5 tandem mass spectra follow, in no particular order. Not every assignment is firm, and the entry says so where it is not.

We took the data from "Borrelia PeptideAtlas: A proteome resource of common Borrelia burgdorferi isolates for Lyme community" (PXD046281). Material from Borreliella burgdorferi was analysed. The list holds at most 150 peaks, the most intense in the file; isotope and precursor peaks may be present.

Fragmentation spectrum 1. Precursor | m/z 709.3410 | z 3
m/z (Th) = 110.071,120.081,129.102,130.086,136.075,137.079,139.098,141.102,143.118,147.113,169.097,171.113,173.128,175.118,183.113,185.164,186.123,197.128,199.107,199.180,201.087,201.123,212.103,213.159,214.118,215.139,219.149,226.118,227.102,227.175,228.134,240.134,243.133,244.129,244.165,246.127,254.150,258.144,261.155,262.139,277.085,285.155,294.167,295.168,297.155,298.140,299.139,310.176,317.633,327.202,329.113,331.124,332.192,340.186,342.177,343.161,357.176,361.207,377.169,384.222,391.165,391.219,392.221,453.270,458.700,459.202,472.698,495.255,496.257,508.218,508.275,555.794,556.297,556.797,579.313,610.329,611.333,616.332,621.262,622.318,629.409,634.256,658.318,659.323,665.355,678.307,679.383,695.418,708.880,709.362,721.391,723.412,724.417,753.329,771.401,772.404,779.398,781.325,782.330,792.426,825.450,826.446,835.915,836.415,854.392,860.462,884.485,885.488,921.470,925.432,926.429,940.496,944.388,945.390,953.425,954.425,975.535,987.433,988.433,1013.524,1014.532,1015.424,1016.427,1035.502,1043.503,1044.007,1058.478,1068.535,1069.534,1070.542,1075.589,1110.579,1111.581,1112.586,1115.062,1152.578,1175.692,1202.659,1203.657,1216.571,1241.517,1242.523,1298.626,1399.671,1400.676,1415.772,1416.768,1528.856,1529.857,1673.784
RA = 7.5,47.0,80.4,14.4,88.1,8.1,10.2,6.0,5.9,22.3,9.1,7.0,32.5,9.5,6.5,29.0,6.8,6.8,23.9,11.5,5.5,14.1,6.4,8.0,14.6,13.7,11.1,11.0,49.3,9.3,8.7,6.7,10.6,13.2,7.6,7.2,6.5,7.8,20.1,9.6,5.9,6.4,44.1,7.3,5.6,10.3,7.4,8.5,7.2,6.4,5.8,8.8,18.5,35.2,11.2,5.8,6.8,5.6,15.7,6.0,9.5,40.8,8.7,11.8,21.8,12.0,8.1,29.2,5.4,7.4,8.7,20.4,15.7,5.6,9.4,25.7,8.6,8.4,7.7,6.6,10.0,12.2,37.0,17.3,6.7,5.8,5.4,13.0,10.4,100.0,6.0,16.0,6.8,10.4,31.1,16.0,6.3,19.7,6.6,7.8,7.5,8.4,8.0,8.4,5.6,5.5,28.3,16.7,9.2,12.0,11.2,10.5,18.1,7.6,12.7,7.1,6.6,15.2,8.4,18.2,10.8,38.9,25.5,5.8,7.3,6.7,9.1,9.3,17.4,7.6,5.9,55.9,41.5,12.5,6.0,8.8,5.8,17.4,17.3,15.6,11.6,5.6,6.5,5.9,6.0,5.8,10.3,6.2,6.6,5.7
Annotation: 147.113 (y1+ +K), 261.155 (y2+ +N), 332.192 (y3+ +A), 495.255 (y4+ +Y), 658.318 (y5+ +Y), 771.401 (y6+ +L), 884.485 (y7+ +L), 1013.524 (y8+ +E), 1110.579 (y9+ +P), 555.794 (y9++), 294.167 (b2+ +RH), 391.219 (b3+ +P), 634.256 (b4+ +Y(ph)), 317.633 (b4++), 781.325 (b5+ +F), 391.165 (b5++), 944.388 (b6+ +Y), 472.698 (b6++), 1015.424 (b7+ +A), 508.218 (b7++), 1241.517 (b9+ +PE), 621.262 (b9++), 129.102 (y1-H2O+), 130.086 (y1-NH3+), 244.129 (y2-NH3+), 753.329 (a5+), 987.433 (a7+), 141.102 (int. AP-CO), 169.097 (int. AP), 199.107 (int. PE-CO), 199.180 (int. LL-CO), 215.139 (int. EL-CO), 227.102 (int. PE), 227.175 (int. LL), 243.133 (int. EL), 298.140 (int. APE), 340.186 (int. PEL), 453.270 (int. PELL), 616.332 (int. PELLY), 779.398 (int. PELLYY), 110.071 (immonium H), 120.081 (immonium F), 136.075 (immonium Y), 137.079 (immonium Y isotope), 295.168 (b2+ isotope), 392.221 (b3+ isotope), 496.257 (y4+ isotope), 556.297 (y9++ isotope), 556.797 (y9++ 2nd isotope), 659.323 (y5+ isotope), 772.404 (y6+ isotope), 782.330 (b5+ isotope), 885.488 (y7+ isotope), 945.390 (b6+ isotope), 988.433 (a7+ isotope), 1014.532 (y8+ isotope), 1016.427 (b7+ isotope), 1111.581 (y9+ isotope), 1112.586 (y9+ 2nd isotope), 1242.523 (b9+ isotope)
Hits:
1) RHPY(ph)FYAPELLYYANK as its M+1 isotope (99%)

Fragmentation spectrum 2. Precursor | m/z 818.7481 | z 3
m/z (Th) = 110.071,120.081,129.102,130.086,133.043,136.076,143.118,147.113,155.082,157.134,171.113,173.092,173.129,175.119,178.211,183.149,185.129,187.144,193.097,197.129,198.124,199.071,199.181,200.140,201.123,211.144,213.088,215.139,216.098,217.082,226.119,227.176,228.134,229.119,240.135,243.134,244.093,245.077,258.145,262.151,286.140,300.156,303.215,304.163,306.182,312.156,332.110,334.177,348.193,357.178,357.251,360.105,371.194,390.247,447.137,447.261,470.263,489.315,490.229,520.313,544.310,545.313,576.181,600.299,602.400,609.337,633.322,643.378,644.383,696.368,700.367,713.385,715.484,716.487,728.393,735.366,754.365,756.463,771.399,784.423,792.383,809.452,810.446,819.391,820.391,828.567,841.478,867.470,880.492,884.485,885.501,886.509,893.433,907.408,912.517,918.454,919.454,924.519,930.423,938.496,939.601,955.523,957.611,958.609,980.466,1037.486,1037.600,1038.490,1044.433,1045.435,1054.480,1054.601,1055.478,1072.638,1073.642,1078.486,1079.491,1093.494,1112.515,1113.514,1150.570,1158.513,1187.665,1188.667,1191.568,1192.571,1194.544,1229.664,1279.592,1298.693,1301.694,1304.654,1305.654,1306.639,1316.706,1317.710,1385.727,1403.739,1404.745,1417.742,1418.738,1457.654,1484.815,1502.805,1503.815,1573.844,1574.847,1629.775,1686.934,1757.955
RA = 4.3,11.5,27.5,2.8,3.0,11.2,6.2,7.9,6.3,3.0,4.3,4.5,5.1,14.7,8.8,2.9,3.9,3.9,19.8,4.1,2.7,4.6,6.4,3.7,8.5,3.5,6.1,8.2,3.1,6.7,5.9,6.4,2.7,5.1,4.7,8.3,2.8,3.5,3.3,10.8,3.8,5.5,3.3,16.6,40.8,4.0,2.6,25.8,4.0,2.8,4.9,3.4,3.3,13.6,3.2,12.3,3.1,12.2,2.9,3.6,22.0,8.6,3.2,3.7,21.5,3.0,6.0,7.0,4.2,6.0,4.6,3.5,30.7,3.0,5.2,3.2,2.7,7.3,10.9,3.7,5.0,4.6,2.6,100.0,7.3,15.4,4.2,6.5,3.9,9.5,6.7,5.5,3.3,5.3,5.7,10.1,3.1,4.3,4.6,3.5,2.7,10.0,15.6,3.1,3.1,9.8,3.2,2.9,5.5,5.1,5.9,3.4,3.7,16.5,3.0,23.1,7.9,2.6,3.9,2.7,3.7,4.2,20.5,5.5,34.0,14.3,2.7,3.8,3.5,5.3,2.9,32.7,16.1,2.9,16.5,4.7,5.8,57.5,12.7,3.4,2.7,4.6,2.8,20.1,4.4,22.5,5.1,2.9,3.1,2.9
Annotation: none made
Hits: no reliable match

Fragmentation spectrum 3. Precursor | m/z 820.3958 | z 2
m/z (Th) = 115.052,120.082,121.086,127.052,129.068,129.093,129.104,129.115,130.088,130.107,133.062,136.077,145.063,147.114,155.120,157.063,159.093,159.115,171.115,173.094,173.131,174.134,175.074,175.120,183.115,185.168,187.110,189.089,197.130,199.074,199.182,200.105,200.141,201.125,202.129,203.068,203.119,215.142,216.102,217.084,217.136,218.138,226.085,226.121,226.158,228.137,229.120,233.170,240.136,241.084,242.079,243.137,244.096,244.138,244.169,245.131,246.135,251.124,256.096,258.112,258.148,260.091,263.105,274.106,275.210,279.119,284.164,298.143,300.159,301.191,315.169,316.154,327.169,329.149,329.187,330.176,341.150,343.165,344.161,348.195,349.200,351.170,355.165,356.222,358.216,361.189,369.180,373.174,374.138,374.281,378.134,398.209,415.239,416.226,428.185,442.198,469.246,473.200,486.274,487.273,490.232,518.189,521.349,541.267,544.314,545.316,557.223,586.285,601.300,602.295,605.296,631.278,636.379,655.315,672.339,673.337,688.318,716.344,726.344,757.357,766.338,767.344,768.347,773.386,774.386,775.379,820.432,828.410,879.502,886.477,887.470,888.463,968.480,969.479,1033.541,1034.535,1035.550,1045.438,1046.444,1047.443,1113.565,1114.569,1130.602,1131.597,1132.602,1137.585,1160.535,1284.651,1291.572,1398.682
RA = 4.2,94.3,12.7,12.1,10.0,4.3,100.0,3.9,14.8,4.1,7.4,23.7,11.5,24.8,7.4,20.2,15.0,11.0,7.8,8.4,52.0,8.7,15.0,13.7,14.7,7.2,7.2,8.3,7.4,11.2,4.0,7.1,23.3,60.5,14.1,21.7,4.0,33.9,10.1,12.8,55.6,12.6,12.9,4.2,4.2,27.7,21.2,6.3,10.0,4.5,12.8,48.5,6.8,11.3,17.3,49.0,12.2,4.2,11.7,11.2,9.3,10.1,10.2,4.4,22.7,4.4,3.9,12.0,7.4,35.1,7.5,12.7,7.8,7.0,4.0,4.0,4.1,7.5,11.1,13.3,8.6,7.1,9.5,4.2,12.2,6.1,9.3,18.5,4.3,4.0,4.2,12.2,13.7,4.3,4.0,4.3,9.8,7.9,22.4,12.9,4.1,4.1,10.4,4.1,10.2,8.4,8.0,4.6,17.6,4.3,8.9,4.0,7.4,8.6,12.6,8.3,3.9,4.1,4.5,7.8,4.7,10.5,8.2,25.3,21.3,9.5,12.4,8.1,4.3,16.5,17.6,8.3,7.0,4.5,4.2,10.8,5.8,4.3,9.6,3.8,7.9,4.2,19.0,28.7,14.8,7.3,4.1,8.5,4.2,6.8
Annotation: 147.114 (y1+ +K), 244.169 (y2+ +P), 301.191 (y3+ +G), 415.239 (y4+ +N), 486.274 (y5+ +A), 601.300 (y6+ +D), 672.339 (y7+ +A), 773.386 (y8+ +T), 886.477 (y9+ +I), 1033.541 (y10+ +F), 1130.602 (y11+ +P), 129.104 (y1-H2O+), 130.088 (y1-NH3+), 226.158 (y2-H2O+), 284.164 (y3-NH3+), 398.209 (y4-NH3+), 469.246 (y5-NH3+), 655.315 (y7-NH3+), 1113.565 (y11-NH3+), 183.115 (b2-H3PO4+), 298.143 (b3-H3PO4+), 258.112 (int. ADA), 358.216 (int. LPF), 120.082 (immonium F), 121.086 (immonium F isotope), 130.107 (y1-H2O+ isotope), 487.273 (y5+ isotope), 602.295 (y6+ isotope), 673.337 (y7+ isotope), 774.386 (y8+ isotope), 775.379 (y8+ 2nd isotope), 887.470 (y9+ isotope), 888.463 (y9+ 2nd isotope), 1034.535 (y10+ isotope), 1035.550 (y10+ 2nd isotope), 1114.569 (y11-NH3+ isotope), 1131.597 (y11+ isotope), 1132.602 (y11+ 2nd isotope)
Hits:
1) S(ph)IN(deam)LPFITADANGPK as its M+1 isotope (85%)

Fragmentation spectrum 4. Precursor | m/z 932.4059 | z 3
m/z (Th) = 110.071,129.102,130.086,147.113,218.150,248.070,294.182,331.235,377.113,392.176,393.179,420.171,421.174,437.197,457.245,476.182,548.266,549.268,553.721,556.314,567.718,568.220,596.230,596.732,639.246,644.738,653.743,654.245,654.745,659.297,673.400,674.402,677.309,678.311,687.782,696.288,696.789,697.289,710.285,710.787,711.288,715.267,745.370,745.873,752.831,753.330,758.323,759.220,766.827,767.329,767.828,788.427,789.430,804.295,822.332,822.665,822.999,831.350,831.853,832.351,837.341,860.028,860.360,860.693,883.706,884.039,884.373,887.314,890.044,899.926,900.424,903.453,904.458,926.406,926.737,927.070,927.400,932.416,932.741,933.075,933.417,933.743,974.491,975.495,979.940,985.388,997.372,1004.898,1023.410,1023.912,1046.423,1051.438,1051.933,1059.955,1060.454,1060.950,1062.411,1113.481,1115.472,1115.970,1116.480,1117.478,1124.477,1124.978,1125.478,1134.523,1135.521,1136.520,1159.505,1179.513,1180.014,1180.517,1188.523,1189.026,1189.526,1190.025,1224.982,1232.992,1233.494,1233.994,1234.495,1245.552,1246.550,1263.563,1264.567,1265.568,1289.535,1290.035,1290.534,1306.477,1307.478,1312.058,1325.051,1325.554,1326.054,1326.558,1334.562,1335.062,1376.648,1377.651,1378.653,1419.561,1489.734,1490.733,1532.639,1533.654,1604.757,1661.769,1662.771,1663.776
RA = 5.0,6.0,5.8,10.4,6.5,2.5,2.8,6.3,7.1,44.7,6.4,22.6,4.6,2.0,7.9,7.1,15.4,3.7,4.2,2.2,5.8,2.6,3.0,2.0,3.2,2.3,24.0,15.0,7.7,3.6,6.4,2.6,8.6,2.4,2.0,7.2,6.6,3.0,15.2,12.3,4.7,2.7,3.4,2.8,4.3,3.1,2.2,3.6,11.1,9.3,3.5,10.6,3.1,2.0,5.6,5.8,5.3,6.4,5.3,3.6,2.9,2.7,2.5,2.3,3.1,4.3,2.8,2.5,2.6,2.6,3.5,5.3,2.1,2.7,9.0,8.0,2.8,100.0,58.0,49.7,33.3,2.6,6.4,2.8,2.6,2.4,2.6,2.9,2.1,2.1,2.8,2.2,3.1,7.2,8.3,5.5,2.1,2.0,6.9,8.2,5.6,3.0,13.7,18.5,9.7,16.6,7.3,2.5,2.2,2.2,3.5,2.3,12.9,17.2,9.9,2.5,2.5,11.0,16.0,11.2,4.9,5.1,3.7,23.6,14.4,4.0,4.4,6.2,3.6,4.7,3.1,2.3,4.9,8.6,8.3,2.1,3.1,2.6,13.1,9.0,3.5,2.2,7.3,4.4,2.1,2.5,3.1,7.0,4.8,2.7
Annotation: 147.113 (y1+ +K), 218.150 (y2+ +A), 331.235 (y3+ +L), 673.400 (y6+ +RAD), 788.427 (y7+ +D), 903.453 (y8+ +D), 974.491 (y9+ +A), 1134.523 (y10+ +C(cam)), 1263.563 (y11+ +E), 1376.648 (y12+ +L), 1489.734 (y13+ +L), 745.370 (y13++), 1604.757 (y14+ +D), 1661.769 (y15+ +G), 899.926 (y16++ +H), 979.940 (y17++ +C(cam)), 1059.955 (y18++ +C(cam)), 1124.477 (y19++ +E), 129.102 (y1-H2O+), 130.086 (y1-NH3+), 1245.552 (y11-H2O+), 1051.438 (y18-NH3++), 1115.472 (y19-H2O++), 110.071 (immonium H), 674.402 (y6+ isotope), 745.873 (y13++ isotope), 789.430 (y7+ isotope), 900.424 (y16++ isotope), 904.458 (y8+ isotope), 975.495 (y9+ isotope), 1051.933 (y18-NH3++ isotope), 1060.454 (y18++ isotope), 1060.950 (y18++ 2nd isotope), 1115.970 (y19-H2O++ isotope), 1116.480 (y19-H2O++ 2nd isotope), 1124.978 (y19++ isotope), 1125.478 (y19++ 2nd isotope), 1135.521 (y10+ isotope), 1136.520 (y10+ 2nd isotope), 1246.550 (y11-H2O+ isotope), 1264.567 (y11+ isotope), 1265.568 (y11+ 2nd isotope), 1377.651 (y12+ isotope), 1378.653 (y12+ 2nd isotope), 1490.733 (y13+ isotope), 1662.771 (y15+ isotope), 1663.776 (y15+ 2nd isotope)
Hits:
1) KVHT(ph)EC(cam)C(cam)HGDLLEC(cam)ADDRADLAK as its M+2 isotope (99%)

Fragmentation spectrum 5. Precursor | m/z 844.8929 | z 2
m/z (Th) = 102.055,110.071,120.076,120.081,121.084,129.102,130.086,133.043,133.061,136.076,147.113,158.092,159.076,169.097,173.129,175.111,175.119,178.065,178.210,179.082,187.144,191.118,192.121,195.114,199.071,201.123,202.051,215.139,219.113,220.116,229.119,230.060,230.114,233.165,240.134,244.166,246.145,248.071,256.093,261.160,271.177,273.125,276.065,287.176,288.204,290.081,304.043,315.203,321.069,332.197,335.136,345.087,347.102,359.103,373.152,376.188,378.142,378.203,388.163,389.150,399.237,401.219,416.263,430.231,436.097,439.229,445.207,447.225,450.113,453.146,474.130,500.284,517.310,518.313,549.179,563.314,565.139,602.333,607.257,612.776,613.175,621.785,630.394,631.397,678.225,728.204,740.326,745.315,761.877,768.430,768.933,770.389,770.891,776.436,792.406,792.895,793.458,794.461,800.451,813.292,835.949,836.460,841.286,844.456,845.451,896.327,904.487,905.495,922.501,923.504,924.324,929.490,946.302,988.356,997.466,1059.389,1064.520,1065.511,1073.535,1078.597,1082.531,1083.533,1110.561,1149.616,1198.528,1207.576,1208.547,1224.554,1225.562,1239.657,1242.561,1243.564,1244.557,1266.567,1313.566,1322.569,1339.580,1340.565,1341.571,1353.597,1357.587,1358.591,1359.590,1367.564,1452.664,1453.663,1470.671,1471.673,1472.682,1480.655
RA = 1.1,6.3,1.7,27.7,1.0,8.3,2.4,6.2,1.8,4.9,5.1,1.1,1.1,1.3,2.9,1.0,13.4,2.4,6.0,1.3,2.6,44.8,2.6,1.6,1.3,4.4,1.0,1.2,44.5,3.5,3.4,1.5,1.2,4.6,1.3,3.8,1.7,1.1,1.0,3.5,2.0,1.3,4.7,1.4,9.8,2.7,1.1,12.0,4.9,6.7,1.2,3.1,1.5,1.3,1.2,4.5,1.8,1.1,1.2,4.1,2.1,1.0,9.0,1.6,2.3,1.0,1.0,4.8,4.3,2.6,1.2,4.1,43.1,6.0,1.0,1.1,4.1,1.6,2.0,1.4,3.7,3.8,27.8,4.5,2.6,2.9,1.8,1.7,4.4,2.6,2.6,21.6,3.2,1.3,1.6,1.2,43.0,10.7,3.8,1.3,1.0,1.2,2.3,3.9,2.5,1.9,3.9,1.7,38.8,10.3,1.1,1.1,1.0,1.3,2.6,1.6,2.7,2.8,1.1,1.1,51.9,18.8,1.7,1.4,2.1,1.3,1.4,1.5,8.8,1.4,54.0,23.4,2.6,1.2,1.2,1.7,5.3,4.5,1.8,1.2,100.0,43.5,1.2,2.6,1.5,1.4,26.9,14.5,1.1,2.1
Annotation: none made
Hits: not identified